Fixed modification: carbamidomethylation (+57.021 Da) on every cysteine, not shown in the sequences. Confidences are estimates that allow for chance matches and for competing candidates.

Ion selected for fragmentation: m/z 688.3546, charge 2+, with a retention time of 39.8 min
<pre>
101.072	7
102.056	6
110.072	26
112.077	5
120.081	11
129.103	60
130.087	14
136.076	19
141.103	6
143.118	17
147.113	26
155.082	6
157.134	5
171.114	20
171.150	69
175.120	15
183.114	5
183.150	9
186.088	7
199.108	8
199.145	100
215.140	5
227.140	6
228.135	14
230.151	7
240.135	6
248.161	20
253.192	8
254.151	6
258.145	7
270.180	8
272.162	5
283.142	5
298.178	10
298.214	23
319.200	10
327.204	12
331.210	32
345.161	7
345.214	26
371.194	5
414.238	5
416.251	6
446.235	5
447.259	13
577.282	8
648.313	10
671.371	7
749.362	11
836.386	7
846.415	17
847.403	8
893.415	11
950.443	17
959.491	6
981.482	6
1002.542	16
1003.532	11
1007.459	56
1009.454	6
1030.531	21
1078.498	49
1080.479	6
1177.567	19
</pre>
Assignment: VVVAGGGSTAMD(me)AAR, probability 30%; or VVVAGGGSTAMDAAR(me), probability 25%
Fragment annotation, taking the likeliest candidate: 199.145 = b2, 171.150 = a2, 1007.459 = y11, 1078.498 = y12, 298.214 = b3, 171.114 = internal-VA, 1177.567 = y13, 950.443 = y10, 143.118 = internal-VA-CO, 175.120 = y1, 228.135 = internal-VAG, 327.204 = internal-VVAG, 749.362 = y7, 893.415 = y9, 648.313 = y6, 577.282 = y5, 270.180 = internal-VVA, 836.386 = y8, 186.088 = internal-AGG, 446.235 = y4

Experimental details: Species listed for the study: Candidatus Kuenenia stuttgartensis and Candidatus Brocadia sapporoensis. Sample conditions: material: enrichment culture biomass. Digestion was done with trypsin. Acquisition details: instrument Q Exactive, fragmentation HCD.